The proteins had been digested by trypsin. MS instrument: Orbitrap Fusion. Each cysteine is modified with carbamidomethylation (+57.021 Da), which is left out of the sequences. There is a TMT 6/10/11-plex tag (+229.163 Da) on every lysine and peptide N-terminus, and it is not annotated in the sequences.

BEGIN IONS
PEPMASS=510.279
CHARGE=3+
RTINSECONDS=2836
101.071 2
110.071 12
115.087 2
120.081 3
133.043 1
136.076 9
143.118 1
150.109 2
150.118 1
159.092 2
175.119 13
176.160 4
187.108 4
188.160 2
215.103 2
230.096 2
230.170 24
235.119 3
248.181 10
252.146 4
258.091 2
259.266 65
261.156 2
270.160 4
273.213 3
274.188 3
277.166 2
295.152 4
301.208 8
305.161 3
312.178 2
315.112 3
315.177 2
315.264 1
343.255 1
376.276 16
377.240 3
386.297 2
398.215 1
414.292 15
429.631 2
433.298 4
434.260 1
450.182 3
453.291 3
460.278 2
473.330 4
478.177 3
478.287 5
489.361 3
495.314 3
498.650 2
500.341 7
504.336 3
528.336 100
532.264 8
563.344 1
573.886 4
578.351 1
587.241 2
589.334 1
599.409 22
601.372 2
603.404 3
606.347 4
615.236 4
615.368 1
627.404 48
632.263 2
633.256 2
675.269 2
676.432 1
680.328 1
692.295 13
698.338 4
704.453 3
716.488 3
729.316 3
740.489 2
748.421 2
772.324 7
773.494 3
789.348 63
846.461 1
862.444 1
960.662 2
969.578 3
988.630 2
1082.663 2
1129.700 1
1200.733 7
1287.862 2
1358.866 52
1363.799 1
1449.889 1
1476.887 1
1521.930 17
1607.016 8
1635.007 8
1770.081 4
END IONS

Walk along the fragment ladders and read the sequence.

Since the precursor at m/z 510.279 has charge 3+, its neutral mass is 1527.815 Da.

y ladder, read from the C-terminal end, beginning with water plus a proton (19.018):
y1 175.119: +156.101 = R
y2 312.178: +137.059 = H
y4 532.264: +220.086 = a gap (could be G + Y, in either order)
y5 692.295: +160.031 = C(+57.02)
y6 789.348: +97.053 = P
From the final y ion to the full peptide (MH+): 739.47 = a gap (residues unknown)

The b series goes from the N-terminus, and its starting value is a proton (1.007):
b1 301.208: +300.201 = A with the terminal +229.16
b2 414.292: +113.084 = L/I
b3 528.336: +114.044 = N
b4 627.404: +99.068 = V
b5 740.489: +113.085 = L/I

Result: ALNVLPC(220.086 Da)HR, incomplete where a mass is shown. Leu and Ile weigh the same, so both are written L.

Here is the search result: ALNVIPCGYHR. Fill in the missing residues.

- GY: calculated 220.085, observed 220.086
Whole peptide: calculated 1527.818 Da, measured 1527.815.

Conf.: 99%
Ions assigned: 110.071 [imm H], 133.043 [imm C(cam)], 136.076 [imm Y], 175.119 [y1], 230.096 [int. PC-CO], 230.170 [tag ion], 258.091 [int. PC], 273.213 [a1], 295.152 [y2-NH3], 301.208 [b1], 312.178 [y2], 315.112 [int. PCG], 386.297 [a2], 414.292 [b2], 478.177 [int. PCGY], 500.341 [a3], 528.336 [b3], 532.264 [y4], 599.409 [a4], 615.236 [int. PCGYH], 627.404 [b4], 675.269 [y5-NH3], 692.295 [y5], 740.489 [b5], 772.324 [y6-NH3], 789.348 [y6]